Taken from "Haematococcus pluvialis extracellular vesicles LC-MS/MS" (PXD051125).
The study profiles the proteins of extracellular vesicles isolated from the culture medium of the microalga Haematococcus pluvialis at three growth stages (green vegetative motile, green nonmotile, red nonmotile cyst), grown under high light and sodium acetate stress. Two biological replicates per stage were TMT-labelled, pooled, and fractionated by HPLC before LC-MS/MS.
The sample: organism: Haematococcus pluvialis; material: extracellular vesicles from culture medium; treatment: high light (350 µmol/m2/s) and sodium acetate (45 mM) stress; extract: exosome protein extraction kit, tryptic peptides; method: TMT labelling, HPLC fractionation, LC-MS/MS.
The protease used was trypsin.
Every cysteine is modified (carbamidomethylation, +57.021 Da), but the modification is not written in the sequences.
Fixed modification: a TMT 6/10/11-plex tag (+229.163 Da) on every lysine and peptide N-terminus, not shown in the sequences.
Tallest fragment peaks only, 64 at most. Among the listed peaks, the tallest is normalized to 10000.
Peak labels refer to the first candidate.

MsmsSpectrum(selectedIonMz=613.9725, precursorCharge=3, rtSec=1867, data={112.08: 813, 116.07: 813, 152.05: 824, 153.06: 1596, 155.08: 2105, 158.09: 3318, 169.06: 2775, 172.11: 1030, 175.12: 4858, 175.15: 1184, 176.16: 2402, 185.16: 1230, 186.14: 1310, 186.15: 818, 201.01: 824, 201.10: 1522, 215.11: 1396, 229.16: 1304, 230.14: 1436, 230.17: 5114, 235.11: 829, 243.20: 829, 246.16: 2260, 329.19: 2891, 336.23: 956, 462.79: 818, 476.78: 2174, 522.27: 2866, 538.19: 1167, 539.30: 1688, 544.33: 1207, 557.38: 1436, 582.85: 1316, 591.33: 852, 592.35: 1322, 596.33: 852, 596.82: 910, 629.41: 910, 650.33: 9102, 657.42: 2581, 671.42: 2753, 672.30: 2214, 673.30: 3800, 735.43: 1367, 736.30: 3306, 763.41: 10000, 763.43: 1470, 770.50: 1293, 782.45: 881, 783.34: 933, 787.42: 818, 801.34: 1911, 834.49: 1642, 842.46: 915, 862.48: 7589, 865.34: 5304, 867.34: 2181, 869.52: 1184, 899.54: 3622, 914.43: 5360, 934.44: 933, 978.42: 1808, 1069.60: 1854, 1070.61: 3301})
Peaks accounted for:
  175.12 y(1)
  246.16 y(2)
  736.30 y(7)
  865.34 y(8)
  978.42 y(9)
  522.27 b(2)
  650.33 b(3)
  763.41 b(4)
  862.48 b(5)
  158.09 y(1)-NH3
  672.30 y(7)-CH4SO
  801.34 y(8)-CH4SO
  914.43 y(9)-CH4SO
  834.49 a(5)
  230.17 tag ion
Assignment: YEQLVIEGGNM(ox)DAR
Assignment confidence: confident
Lower-ranked matches: none in contention
Modified residues: oxidation on M11; Molecular formula: C75[13C]4H127N20[15N]O27S; Monoisotopic mass: 1838.9036 Da; Matched intensity: 48%; Cleavages seen: 8 of 13; Order taken from the database: Y1-E2, G8-D12